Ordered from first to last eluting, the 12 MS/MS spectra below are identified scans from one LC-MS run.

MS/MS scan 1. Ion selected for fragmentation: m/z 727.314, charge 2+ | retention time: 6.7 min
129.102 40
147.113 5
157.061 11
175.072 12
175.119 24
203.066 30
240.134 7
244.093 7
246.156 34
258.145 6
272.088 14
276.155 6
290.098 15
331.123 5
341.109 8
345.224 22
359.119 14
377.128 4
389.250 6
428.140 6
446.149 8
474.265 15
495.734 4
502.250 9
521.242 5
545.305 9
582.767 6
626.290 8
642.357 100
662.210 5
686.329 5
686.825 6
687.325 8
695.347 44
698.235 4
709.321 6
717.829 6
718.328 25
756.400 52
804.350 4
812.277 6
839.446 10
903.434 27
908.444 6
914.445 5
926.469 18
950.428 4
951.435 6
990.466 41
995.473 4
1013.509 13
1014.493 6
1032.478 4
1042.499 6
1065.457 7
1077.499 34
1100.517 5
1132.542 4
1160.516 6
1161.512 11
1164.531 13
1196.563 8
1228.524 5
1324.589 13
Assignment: SDSSSSM[Oxidation]NPAEVAR
Certainty: secure
Monoisotopic mass: 1452.6151 Da | Explained intensity: 59% | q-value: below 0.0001
Labelled peaks: 175.12 [y1], 246.16 [y2], 345.22 [y3], 474.27 [y4], 545.31 [y5], 642.36 [y6], 756.40 [y7], 903.43 [y8], 990.47 [y9], 495.73 [y9 2+], 1077.50 [y10], 1164.53 [y11], 582.77 [y11 2+], 626.29 [y12 2+], 203.07 [b2], 290.10 [b3], 377.13 [b4], 698.24 [b7], 812.28 [b8], 926.47 [y9-CH4SO], 272.09 [b3-H2O], 359.12 [b4-H2O], 446.15 [b5-H2O], 175.07 [a2]
Likely also present: KESNSGM[Oxidation]TVDITR (2+), giving 258.15 [b2], 389.25 [y3], 908.44 [y8], 950.43 [b9], 1065.46 [b10], 1196.56 [y11]

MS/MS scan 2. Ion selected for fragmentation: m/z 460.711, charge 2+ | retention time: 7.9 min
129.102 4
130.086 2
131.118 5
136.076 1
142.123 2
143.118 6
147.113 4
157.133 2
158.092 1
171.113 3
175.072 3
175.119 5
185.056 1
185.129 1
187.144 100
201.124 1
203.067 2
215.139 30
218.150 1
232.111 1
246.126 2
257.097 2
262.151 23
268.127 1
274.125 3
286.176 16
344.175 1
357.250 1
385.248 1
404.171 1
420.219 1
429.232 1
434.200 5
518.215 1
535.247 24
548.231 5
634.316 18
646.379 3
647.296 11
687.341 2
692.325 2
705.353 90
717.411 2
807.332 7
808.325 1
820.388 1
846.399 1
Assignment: LC[Carbamidomethyl]VEEDR
Certainty: probable
Monoisotopic mass: 919.4069 Da | Explained intensity: 9% | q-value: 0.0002
Labelled peaks: 175.12 [y1], 548.23 [y4], 647.30 [y5], 807.33 [y6], 404.17 [y6 2+], 274.13 [b2], 158.09 [y1-NH3], 246.13 [a2]

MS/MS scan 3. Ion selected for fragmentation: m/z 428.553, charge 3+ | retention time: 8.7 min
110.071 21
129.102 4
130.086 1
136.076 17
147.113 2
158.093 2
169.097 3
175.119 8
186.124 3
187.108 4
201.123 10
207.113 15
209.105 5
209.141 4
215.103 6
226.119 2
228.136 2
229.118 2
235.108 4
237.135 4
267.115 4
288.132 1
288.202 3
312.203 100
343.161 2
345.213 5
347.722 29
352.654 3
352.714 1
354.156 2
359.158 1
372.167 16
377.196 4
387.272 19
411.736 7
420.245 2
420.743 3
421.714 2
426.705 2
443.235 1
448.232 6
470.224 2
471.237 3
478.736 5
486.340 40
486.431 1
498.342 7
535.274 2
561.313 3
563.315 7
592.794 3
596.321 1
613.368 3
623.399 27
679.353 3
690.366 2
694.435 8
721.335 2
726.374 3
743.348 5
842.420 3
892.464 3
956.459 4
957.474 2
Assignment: VDINVM[Oxidation]NHPTK
Certainty: probable
Monoisotopic mass: 1282.6340 Da | Explained intensity: 17% | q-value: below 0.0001
Labelled peaks: 147.11 [y1], 345.21 [y3], 596.32 [y5], 743.35 [y6], 842.42 [y7], 421.71 [y7 2+], 956.46 [y8], 478.74 [y8 2+], 535.27 [y9 2+], 592.79 [y10 2+], 215.10 [b2], 470.22 [b8 2+], 129.10 [y1-H2O], 130.09 [y1-NH3], 679.35 [y6-CH4SO], 892.46 [y8-CH4SO], 187.11 [a2], 110.07 [imm(H)]
Likely also present: YAHVVLR (2+), giving 175.12 [y1], 235.11 [b2], 288.20 [y2], 372.17 [b3], 387.27 [y3], 471.24 [b4], 486.34 [y4], 623.40 [y5], 694.44 [y6]

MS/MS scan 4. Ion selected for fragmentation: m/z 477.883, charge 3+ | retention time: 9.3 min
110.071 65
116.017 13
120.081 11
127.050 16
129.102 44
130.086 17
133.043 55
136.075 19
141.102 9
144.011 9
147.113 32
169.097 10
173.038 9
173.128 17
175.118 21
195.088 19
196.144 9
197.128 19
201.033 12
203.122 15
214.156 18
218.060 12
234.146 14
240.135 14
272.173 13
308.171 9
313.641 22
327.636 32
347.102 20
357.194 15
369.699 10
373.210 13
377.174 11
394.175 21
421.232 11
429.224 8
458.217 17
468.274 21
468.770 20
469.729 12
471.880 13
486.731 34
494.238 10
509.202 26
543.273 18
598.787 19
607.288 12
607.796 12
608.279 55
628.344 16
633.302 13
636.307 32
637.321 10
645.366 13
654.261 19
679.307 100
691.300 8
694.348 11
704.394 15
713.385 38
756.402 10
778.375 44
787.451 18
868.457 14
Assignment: C[Carbamidomethyl]GEIGHVAVDC[Carbamidomethyl]SK
Certainty: secure
Monoisotopic mass: 1430.6282 Da | Explained intensity: 53% | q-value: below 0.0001
Labelled peaks: 147.11 [y1], 234.15 [y2], 394.18 [y3], 509.20 [y4], 679.31 [y6], 778.38 [y7], 458.22 [y8 2+], 486.73 [y9 2+], 543.27 [y10 2+], 607.80 [y11 2+], 636.31 [y12 2+], 218.06 [b2], 347.10 [b3], 654.26 [b6], 327.64 [b6 2+], 377.17 [b7 2+], 129.10 [y1-H2O], 130.09 [y1-NH3], 598.79 [y11-H2O 2+], 133.04 [a1], 471.88 [p-H2O 3+], 195.09 [internal GH], 308.17 [internal IGH], 110.07 [imm(H)]

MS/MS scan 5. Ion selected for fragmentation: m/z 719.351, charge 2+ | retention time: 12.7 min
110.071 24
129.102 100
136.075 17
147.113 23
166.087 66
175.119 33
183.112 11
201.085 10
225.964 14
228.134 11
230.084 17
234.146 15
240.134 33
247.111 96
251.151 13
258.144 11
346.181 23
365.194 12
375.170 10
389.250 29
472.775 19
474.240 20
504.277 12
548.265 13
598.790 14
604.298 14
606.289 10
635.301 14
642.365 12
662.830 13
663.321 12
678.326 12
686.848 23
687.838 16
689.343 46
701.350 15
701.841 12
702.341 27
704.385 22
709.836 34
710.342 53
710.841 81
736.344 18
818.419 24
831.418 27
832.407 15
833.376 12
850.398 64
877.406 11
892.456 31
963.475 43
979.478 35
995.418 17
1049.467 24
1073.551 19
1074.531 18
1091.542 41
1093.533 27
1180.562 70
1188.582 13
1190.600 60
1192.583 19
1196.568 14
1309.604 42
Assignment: KESNSGMTVDITR
Certainty: secure
Monoisotopic mass: 1436.6929 Da | Explained intensity: 25% | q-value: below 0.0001
Labelled peaks: 175.12 [y1], 389.25 [y3], 504.28 [y4], 892.46 [y8], 1093.53 [y10], 1180.56 [y11], 1309.60 [y12], 258.14 [b2], 240.13 [b2-H2O], 710.34 [p-H2O 2+], 710.84 [p-NH3 2+]

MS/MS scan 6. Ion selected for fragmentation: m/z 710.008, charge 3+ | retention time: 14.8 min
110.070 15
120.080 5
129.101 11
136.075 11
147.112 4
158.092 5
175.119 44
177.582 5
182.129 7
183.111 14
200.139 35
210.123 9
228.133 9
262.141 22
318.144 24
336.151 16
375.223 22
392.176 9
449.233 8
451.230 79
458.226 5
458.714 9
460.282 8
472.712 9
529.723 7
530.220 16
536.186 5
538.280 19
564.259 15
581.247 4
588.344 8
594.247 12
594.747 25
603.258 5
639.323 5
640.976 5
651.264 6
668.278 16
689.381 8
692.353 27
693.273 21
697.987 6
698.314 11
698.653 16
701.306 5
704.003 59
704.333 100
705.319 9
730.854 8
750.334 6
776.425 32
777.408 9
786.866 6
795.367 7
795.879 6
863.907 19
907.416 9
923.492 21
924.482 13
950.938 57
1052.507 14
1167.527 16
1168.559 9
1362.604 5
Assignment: QVSSHEVGHDEFSTQTLAR
Certainty: secure
Monoisotopic mass: 2126.9981 Da | Explained intensity: 59% | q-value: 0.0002
Labelled peaks: 175.12 [y1], 460.28 [y4], 588.34 [y5], 689.38 [y6], 776.43 [y7], 923.49 [y8], 730.85 [y13 2+], 795.37 [y14 2+], 863.91 [y15 2+], 907.42 [y16 2+], 950.94 [y17 2+], 228.13 [b2], 603.26 [b11 2+], 158.09 [y1-NH3], 786.87 [y14-NH3 2+], 210.12 [b2-H2O], 651.26 [b6-NH3], 750.33 [b7-NH3], 472.71 [b9-NH3 2+], 529.72 [b10-H2O 2+], 530.22 [b10-NH3 2+], 594.25 [b11-H2O 2+], 594.75 [b11-NH3 2+], 668.28 [b12-NH3 2+], 200.14 [a2], 704.00 [p-H2O 3+], 704.33 [p-NH3 3+], 318.14 [internal FST-H2O], 336.15 [internal FST], 110.07 [imm(H)], 120.08 [imm(F)]

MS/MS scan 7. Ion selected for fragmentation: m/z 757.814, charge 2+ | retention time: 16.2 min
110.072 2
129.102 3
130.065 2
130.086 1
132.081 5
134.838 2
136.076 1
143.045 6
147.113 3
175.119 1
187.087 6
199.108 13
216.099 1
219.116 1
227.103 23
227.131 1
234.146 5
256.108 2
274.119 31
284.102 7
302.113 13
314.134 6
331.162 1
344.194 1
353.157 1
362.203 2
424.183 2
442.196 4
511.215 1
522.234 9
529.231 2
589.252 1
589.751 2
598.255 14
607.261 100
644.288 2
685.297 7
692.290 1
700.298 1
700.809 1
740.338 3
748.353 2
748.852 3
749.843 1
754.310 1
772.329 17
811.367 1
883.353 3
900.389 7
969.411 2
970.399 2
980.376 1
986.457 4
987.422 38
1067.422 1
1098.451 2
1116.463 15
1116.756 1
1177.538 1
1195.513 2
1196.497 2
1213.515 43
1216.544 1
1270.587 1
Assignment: DWPESQSYC[Carbamidomethyl]QSK
Certainty: secure
Monoisotopic mass: 1513.6144 Da | Explained intensity: 85% | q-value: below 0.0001
Labelled peaks: 147.11 [y1], 234.15 [y2], 362.20 [y3], 522.23 [y4], 685.30 [y5], 772.33 [y6], 900.39 [y7], 987.42 [y8], 1116.46 [y9], 1213.52 [y10], 607.26 [y10 2+], 700.30 [y11 2+], 302.11 [b2], 129.10 [y1-H2O], 130.09 [y1-NH3], 344.19 [y3-H2O], 883.35 [y7-NH3], 969.41 [y8-H2O], 970.40 [y8-NH3], 1098.45 [y9-H2O], 1195.51 [y10-H2O], 1196.50 [y10-NH3], 598.26 [y10-H2O 2+], 284.10 [b2-H2O], 274.12 [a2], 199.11 [internal PE-CO], 216.10 [internal SQ], 227.10 [internal PE], 314.13 [internal PES], 442.20 [internal PESQ], 692.29 [internal PESQSY], 136.08 [imm(Y)]

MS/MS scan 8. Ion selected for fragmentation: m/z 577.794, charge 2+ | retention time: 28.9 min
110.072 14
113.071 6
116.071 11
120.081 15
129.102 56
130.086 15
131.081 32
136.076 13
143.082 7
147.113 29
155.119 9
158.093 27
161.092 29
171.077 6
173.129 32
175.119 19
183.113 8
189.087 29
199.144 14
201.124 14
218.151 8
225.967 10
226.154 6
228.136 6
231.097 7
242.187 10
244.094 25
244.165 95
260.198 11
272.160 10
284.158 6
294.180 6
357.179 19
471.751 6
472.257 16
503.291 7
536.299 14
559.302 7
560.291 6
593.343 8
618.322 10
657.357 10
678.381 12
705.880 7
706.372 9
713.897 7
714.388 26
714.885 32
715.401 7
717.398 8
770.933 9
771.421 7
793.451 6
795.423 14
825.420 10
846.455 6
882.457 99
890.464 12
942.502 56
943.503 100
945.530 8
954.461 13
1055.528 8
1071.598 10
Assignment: VTEM[Oxidation]MSSLLK
Certainty: probable
Monoisotopic mass: 1153.5723 Da | Explained intensity: 20% | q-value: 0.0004
Labelled peaks: 147.11 [y1], 260.20 [y2], 678.38 [y6], 825.42 [y7], 954.46 [y8], 1055.53 [y9], 201.12 [b2], 129.10 [y1-H2O], 130.09 [y1-NH3], 242.19 [y2-H2O], 890.46 [y8-CH4SO], 183.11 [b2-H2O], 173.13 [a2]

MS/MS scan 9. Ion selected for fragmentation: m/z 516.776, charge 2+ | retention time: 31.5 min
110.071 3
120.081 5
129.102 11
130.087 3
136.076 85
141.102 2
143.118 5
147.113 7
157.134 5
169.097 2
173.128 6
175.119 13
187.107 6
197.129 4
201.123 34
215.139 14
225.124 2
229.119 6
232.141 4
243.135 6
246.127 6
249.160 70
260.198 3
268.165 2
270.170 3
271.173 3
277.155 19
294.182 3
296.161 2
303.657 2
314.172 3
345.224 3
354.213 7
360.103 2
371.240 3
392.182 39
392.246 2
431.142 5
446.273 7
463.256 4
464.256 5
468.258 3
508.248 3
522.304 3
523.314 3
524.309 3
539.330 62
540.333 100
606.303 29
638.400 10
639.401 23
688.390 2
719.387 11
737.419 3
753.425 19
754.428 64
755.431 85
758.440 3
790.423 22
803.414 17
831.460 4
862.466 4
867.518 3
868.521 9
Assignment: ELAIC[Carbamidomethyl]TIGR
Certainty: probable
Monoisotopic mass: 1031.5434 Da | Explained intensity: 13% | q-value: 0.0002
Labelled peaks: 175.12 [y1], 232.14 [y2], 345.22 [y3], 446.27 [y4], 606.30 [y5], 303.66 [y5 2+], 719.39 [y6], 790.42 [y7], 243.14 [b2], 314.17 [b3], 225.12 [b2-H2O], 296.16 [b3-H2O], 215.14 [a2]
Likely also present: YIDVPAPVR (2+), giving 277.16 [b2], 371.24 [y3], 392.18 [b3], 539.33 [y5], 638.40 [y6], 753.43 [y7]

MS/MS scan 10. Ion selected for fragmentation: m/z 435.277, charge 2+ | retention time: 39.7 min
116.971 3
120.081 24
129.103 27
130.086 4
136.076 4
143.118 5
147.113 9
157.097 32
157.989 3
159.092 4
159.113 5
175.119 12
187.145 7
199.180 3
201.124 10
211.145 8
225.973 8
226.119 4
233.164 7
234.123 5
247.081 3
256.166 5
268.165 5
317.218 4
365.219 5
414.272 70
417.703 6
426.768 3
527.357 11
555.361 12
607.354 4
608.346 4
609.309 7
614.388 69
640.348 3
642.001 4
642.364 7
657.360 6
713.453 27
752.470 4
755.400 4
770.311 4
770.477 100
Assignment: VGVSLPGLK
Certainty: secure
Monoisotopic mass: 868.5382 Da | Explained intensity: 71% | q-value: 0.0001
Labelled peaks: 147.11 [y1], 317.22 [y3], 414.27 [y4], 527.36 [y5], 614.39 [y6], 713.45 [y7], 770.48 [y8], 157.10 [b2], 256.17 [b3], 130.09 [y1-NH3], 752.47 [y8-H2O], 129.10 [a2], 426.77 [p-NH3 2+], 201.12 [internal SL], 211.15 [internal LP], 268.17 [internal LPG]

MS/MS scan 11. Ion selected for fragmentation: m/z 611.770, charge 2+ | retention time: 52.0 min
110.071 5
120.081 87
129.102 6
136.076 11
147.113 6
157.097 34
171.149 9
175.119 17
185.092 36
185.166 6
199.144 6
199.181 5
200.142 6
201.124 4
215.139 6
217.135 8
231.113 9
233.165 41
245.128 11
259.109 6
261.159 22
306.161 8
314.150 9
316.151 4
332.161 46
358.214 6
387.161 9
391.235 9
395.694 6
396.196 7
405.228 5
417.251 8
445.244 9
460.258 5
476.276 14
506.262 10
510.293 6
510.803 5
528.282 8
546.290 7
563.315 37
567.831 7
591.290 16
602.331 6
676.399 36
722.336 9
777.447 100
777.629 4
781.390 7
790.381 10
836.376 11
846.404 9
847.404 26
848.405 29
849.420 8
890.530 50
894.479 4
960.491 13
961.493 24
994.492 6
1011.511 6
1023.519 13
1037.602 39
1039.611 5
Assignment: [Gln->pyro-Glu]-QFQNMDAVMR
Certainty: secure
Monoisotopic mass: 1221.5271 Da | Explained intensity: 18% | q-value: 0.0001
Labelled peaks: 175.12 [y1], 306.16 [y2], 405.23 [y3], 591.29 [y5], 722.34 [y6], 836.38 [y7], 259.11 [b2], 387.16 [b3], 231.11 [a2], 120.08 [imm(F)]

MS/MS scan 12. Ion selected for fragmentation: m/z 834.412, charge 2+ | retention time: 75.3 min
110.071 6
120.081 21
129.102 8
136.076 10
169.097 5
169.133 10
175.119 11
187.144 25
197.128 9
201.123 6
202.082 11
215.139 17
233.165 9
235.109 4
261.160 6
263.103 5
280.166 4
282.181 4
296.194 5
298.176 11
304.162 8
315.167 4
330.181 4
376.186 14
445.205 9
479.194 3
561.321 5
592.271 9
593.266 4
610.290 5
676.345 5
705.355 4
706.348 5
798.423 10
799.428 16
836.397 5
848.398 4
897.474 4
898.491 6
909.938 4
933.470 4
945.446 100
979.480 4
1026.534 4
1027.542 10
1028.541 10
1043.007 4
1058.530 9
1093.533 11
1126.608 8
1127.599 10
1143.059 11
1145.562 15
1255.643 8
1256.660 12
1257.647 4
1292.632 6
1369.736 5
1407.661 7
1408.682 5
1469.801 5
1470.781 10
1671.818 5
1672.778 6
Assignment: IFDFSLPGDDMAALR
Certainty: secure
Monoisotopic mass: 1666.8025 Da | Explained intensity: 42% | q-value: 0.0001
Labelled peaks: 175.12 [y1], 561.32 [y5], 676.35 [y6], 848.40 [y8], 945.45 [y9], 1058.53 [y10], 1145.56 [y11], 1292.63 [y12], 1407.66 [y13], 261.16 [b2], 376.19 [b3], 610.29 [b5], 592.27 [b5-H2O], 705.36 [b6-H2O], 233.17 [a2], 280.17 [internal SLP-H2O], 298.18 [internal SLP], 120.08 [imm(F)]

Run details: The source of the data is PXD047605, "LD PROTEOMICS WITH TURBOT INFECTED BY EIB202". Source species: Scophthalmus maximus. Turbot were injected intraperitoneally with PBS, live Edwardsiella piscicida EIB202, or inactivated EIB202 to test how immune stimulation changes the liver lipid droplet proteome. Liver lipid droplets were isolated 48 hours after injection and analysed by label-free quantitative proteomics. Sample conditions: material: liver lipid droplets; time: 48 hours post-injection; treatment: PBS injection (control). The proteins underwent trypsin digestion. Spectra were recorded on Q Exactive HF using HCD fragmentation.